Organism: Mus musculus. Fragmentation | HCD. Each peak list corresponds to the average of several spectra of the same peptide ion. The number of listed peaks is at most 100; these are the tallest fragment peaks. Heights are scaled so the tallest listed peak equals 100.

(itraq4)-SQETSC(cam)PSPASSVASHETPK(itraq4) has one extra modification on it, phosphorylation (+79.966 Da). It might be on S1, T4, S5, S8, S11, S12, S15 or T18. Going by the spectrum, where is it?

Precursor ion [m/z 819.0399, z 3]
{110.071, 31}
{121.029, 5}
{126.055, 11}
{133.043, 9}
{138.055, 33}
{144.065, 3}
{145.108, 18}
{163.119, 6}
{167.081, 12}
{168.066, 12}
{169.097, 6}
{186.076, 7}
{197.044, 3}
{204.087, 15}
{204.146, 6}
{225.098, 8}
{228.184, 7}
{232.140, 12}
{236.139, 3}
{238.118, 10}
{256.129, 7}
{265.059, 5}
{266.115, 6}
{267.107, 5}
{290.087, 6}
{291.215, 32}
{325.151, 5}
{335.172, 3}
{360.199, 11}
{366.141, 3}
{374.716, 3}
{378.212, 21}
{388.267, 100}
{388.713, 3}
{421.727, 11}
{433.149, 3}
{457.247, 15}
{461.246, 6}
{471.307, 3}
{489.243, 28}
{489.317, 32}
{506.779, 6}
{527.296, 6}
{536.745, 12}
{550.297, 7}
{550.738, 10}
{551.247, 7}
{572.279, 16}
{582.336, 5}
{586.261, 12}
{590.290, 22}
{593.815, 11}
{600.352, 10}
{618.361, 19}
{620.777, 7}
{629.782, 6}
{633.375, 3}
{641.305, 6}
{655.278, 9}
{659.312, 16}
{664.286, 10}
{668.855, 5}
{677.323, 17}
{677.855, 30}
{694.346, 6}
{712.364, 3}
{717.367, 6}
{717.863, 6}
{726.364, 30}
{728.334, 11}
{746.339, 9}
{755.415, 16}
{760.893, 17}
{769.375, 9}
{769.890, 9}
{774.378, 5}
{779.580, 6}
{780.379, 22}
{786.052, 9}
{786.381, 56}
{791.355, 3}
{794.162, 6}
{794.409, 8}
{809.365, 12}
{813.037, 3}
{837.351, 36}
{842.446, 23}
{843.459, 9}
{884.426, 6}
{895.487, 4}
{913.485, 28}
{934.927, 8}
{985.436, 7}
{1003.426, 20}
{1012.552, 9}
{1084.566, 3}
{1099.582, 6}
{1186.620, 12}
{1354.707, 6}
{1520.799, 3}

The fragment evidence, b5+ at 677.323 and b6+ at 837.351, agrees with S8 but not with S5. y10++ at 593.815, y12++ at 677.855 and y10+ at 1186.620 can be explained by S8 but not by S11. The fragment evidence, b4+ at 590.290, b5+ at 677.323 and b6+ at 837.351, agrees with S8 but not with T4. Position of the modification: S8. Written out: (itraq4)-SQETSC(cam)PS(ph)PASSVASHETPK(itraq4).

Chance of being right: 0.99
Peak labels: 388.267: y2+, 786.381: p-H3PO4+++, 837.351: b6+, 291.215: y1+, 489.317: y3+, 110.071: imm(H), 677.855: y12++, 913.485: y7+, 489.243: b3+, 842.446: y6+, 590.290: b4+, 378.212: y5++, 1003.426: b8-H3PO4+, 618.361: y4+, 145.108: cleaved tag, 677.323: b5+, 760.893: y14-H3PO4++, 659.312: b5-H2O+, 755.415: y5+, 572.279: b4-H2O+, 457.247: y7++, 1186.620: y10+, 809.365: a6+, 232.140: b1+, 421.727: y6++, 360.199: b2+, 593.815: y10++, 600.352: y4-H2O+, 238.118: int(PAS-H2O), 843.459: y6+ isotope, 1012.552: y8+, 133.043: imm(C(cam)), 225.098: int(SH), 550.297: y9++, 256.129: int(PAS), 985.436: b18-H3PO4++, 204.146: a1+, 461.246: a3+, 884.426: y16-H3PO4++, 169.097: int(PA), 506.779: y8++, 1354.707: y12+, 1099.582: y9+, 265.059: int(PS(ph)), 668.855: y12-H2O++, 267.107: int(HE), 433.149: int(PS(ph)PA), 1520.799: y14-H3PO4+, 471.307: y3-H2O+, 712.364: y13-H3PO4++, 813.037: p-H2O+++